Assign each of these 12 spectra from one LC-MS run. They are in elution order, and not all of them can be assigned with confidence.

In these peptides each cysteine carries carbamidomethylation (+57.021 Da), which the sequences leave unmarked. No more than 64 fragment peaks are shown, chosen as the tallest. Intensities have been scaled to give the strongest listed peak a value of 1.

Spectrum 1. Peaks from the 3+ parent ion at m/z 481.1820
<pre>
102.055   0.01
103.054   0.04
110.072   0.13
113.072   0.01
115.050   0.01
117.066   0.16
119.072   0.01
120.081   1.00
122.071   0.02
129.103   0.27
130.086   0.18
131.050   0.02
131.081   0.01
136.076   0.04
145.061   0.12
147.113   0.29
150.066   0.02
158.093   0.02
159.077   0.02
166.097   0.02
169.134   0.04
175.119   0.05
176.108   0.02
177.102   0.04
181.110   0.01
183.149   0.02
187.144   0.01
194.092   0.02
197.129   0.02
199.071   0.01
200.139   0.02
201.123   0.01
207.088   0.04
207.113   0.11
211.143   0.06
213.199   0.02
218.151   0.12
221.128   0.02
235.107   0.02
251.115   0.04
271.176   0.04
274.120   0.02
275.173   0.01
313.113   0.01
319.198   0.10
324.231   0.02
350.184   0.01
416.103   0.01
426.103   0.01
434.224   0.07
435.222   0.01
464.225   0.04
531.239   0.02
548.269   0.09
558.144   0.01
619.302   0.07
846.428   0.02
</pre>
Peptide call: no peptide assigned

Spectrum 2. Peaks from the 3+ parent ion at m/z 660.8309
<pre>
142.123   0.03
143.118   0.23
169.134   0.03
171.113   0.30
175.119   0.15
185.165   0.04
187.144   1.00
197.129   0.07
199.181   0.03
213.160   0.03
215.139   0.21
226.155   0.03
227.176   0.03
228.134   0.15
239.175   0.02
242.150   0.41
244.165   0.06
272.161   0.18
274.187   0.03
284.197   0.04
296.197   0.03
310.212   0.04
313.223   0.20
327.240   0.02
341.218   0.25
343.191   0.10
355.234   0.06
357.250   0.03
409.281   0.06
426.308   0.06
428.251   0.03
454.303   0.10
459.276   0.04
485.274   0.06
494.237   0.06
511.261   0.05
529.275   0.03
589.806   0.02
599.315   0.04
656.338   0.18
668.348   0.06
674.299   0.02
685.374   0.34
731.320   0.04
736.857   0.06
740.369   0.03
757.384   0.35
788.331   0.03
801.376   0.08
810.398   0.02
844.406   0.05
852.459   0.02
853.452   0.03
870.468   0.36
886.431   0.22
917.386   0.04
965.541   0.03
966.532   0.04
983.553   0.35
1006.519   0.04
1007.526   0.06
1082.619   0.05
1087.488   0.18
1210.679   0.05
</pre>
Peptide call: none found

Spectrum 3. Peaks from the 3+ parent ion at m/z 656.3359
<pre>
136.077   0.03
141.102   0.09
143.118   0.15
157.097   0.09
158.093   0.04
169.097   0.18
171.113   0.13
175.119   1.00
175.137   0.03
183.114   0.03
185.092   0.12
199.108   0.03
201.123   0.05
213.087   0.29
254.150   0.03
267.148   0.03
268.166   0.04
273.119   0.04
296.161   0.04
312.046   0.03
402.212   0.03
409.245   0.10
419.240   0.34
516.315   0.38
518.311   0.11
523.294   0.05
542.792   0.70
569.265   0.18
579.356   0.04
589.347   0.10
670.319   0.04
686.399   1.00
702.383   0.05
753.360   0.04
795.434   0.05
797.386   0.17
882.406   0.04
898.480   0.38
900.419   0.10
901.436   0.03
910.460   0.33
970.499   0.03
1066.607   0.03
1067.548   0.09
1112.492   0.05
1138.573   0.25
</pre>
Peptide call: not identified
A peptide near this m/z would explain some peaks: VAPPTINM[Oxidation]TEPDPAVPFR, charge 3, m/z 656.67; its peaks: b2 171.113, y1 175.119, b3 268.166, y3 419.240, y4 518.311, y5 589.347, y6 686.399, y8 898.480

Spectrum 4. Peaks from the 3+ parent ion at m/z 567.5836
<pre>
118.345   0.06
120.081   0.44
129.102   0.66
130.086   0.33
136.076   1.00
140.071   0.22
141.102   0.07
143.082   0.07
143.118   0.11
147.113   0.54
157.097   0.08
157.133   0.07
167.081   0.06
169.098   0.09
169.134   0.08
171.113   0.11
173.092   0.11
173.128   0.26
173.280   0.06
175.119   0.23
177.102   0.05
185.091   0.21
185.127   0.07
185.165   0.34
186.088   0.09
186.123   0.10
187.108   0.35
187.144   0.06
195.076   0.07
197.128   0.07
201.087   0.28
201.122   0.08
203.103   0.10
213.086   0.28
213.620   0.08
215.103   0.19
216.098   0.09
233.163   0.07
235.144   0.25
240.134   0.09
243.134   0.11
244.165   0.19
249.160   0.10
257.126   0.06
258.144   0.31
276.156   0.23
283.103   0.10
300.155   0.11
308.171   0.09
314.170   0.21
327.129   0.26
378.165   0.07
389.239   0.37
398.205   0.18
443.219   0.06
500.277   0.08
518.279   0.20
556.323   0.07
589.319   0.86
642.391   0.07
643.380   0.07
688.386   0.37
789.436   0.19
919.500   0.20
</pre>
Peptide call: none found

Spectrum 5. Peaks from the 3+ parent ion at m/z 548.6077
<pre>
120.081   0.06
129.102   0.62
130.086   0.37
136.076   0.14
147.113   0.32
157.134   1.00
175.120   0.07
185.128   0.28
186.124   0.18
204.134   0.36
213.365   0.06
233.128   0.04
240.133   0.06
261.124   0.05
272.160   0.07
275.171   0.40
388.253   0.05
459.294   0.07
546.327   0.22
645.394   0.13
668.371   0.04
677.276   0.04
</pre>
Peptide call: unidentified

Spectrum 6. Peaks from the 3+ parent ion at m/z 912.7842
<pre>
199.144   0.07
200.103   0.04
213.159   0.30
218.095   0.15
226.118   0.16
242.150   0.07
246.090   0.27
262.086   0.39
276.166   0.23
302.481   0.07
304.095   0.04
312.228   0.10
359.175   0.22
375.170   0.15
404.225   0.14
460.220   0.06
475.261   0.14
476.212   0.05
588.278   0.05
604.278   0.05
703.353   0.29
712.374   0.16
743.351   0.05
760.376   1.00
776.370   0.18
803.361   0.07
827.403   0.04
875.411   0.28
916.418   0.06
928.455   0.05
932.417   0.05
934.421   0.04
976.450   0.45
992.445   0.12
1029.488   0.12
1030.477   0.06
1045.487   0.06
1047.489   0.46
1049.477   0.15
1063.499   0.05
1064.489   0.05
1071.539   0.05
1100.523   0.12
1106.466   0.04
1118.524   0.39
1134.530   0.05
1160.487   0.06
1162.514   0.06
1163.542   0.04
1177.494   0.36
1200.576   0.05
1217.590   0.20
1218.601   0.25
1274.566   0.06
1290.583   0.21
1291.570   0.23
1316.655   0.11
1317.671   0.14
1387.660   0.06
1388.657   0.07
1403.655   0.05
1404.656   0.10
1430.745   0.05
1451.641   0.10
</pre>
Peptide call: unknown

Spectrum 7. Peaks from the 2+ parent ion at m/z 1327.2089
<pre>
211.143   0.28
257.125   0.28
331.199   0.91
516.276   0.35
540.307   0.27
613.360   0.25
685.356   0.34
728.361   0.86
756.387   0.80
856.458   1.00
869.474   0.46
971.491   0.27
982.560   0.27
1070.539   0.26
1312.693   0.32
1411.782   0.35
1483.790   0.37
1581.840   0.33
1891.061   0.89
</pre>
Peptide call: no reliable match

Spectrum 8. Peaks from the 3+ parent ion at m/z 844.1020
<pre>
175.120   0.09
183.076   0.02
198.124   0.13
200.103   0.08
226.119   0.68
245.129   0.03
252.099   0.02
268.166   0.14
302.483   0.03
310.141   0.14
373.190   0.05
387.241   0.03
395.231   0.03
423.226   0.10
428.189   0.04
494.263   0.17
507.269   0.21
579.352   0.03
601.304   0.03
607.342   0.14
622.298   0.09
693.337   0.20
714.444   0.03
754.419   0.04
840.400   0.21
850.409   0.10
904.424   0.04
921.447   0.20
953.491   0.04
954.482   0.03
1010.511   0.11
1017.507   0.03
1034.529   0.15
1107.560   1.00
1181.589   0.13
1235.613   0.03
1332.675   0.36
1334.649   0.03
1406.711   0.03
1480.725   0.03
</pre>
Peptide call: no peptide assigned

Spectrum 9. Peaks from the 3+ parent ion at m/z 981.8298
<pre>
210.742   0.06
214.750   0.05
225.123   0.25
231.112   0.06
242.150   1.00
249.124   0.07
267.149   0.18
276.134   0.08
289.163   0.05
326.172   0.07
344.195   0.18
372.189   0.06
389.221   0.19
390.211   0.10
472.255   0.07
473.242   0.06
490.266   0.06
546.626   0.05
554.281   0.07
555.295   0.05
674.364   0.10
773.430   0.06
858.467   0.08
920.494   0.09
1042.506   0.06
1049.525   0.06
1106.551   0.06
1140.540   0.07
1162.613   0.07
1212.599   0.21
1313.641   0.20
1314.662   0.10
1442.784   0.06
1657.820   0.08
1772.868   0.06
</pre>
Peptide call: no peptide assigned
A peptide near this m/z would explain some peaks: IQFTIEPLDLDSEKTYEFVNAVTGGR, charge 3, m/z 981.50; its peaks: b2 242.150, y3 289.163, b3 389.221, y4 390.211, b4 490.266, y8 773.430, y9 920.494, y11 1212.599, y12 1313.641, y15 1657.820

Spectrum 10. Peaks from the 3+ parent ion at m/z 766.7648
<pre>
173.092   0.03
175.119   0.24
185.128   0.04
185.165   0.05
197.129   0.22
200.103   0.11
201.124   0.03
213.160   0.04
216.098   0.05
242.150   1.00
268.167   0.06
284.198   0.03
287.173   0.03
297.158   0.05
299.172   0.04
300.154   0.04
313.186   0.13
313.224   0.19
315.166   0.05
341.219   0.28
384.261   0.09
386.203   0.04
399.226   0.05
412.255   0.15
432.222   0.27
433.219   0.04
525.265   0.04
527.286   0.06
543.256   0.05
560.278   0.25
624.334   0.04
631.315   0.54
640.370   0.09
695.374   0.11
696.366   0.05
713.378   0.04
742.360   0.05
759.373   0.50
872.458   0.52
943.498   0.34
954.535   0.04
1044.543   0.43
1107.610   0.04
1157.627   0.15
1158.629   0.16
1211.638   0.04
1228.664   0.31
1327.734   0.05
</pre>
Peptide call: no reliable match

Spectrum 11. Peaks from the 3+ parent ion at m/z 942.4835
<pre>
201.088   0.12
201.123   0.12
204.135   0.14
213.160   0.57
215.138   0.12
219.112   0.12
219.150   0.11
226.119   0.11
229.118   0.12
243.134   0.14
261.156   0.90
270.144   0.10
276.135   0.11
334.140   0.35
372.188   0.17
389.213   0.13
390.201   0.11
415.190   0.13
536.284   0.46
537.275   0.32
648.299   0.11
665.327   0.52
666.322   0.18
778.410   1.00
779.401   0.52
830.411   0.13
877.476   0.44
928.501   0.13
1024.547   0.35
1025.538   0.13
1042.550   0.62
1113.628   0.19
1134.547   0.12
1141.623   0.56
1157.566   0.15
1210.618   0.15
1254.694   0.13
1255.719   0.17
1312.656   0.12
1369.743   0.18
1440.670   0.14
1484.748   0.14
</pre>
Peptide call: none found

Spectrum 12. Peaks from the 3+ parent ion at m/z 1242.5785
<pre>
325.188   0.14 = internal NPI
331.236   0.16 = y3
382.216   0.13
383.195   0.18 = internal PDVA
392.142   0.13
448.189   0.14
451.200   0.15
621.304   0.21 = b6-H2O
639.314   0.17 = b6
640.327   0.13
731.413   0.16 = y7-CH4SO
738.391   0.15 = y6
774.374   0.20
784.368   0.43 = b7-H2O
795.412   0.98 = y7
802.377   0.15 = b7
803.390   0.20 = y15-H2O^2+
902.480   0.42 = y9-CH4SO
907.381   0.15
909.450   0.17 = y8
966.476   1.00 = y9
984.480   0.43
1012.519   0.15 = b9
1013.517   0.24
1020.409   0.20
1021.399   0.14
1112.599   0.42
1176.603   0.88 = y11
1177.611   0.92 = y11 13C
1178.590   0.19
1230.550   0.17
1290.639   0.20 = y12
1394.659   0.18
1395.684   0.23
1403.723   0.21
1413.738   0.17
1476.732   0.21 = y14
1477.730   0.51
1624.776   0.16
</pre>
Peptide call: LGYSAFYPLPDVAFEDMDAFGENPIGNGPYM[Oxidation]LAK
Confidence in the match: very likely, 90%
Share of listed intensity explained: 62%; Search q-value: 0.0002; Protein match: ABC transporter substrate-binding protein (MLI01_17770, A0A4Y4B843); Order not fixed by the main ion series: L1-F6, P8-L9, P10-F20, G21-E22, P24-I25, P29-M31, L32-K34

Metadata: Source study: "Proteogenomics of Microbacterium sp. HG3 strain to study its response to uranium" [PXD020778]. The sample comes from Microbacterium sp. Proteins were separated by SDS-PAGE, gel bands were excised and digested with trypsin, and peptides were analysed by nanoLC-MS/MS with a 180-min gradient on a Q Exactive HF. Sample details: strain: HG3. The proteins underwent trypsin digestion. Measured on Q Exactive HF.